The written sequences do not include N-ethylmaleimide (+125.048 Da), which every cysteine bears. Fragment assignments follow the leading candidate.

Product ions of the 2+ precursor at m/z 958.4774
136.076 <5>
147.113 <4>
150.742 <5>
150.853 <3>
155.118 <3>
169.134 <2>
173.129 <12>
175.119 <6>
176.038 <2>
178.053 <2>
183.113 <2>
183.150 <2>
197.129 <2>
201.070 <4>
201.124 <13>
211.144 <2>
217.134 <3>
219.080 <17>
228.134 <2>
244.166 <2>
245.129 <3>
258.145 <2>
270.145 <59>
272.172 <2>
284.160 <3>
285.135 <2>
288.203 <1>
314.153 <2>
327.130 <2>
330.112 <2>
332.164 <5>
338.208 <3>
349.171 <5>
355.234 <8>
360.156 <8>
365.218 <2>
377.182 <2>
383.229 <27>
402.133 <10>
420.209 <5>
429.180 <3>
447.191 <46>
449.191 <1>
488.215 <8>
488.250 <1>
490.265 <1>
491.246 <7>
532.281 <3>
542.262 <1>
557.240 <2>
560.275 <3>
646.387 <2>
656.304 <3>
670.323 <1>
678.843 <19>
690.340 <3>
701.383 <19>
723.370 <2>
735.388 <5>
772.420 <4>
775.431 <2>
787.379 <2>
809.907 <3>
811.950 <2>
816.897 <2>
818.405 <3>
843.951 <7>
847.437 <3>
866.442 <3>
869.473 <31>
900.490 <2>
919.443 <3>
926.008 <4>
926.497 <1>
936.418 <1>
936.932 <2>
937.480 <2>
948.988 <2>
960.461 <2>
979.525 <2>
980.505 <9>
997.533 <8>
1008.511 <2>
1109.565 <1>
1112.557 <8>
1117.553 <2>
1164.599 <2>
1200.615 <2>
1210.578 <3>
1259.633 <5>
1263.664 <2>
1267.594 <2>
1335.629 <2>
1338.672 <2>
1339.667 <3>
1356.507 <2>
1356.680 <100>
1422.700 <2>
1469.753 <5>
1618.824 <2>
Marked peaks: 175.119: y1 | 1164.599: y10 | 646.387: y6 | 775.431: y7 | 1263.664: y11 | 258.145: b3 | 488.250: b5-H2O | 288.203: y2
Peptide call: GLSTFM(ox)VEM(ox)IETSGIIR
Est. probability: 0.90
Other possibilities: nothing close
PTMs: oxidation on M6 and oxidation on M9
Monoisotopic mass: 1914.9431 Da
Mass error: -1.5 ppm
Matched intensity: 3%
Backbone bonds with an ion: 7 of 16
Order not shown by the fragments: G1-S3, T4-M6, E8-I10, T12-I15

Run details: Sample species: Drosophila melanogaster. Sample details: strain: S2R+; material: cells; genotype: control knockdown (lacZ dsRNA). Peptides were generated by digestion with trypsin. Note that the data were acquired on Q Exactive Plus with HCD fragmentation.